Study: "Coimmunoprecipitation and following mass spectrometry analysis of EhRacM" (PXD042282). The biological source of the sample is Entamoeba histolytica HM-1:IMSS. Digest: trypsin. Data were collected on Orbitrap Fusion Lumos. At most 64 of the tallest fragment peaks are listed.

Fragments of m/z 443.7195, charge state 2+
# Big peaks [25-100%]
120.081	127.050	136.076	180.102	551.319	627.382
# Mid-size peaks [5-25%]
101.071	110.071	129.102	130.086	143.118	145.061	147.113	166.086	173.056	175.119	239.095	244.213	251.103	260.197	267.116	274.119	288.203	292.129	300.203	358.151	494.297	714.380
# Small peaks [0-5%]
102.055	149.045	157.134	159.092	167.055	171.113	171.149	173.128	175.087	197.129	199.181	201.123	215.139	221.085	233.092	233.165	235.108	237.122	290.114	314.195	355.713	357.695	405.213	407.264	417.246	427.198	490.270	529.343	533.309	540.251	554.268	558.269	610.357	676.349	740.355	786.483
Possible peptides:
#1 GDYGSFLK: confident
Mods: none | Molecular formula: C41H59N9O13 | Precursor error: +1.4 ppm | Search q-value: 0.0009 | Source protein: ATP-binding cassette protein, putative (EHI_047760, B1N459) | Residues: 336-343 | Organism: Entamoeba histolytica | Measured neutral mass: 885.424 Da | Order not shown by the fragments: G1-D2
Ions assigned:
imm F	120.081
y1-H2O	129.102
y1-NH3	130.086
imm Y	136.076
a2	145.061
y1	147.113
b2	173.056
int(SF)	235.108
y2	260.197
int(GSF-H2O)	274.119
int(GSF)	292.129
y6++	357.695
int(GSFL)	405.213
y3	407.264
y4	494.297
y5-H2O	533.309
y5	551.319
y6	714.380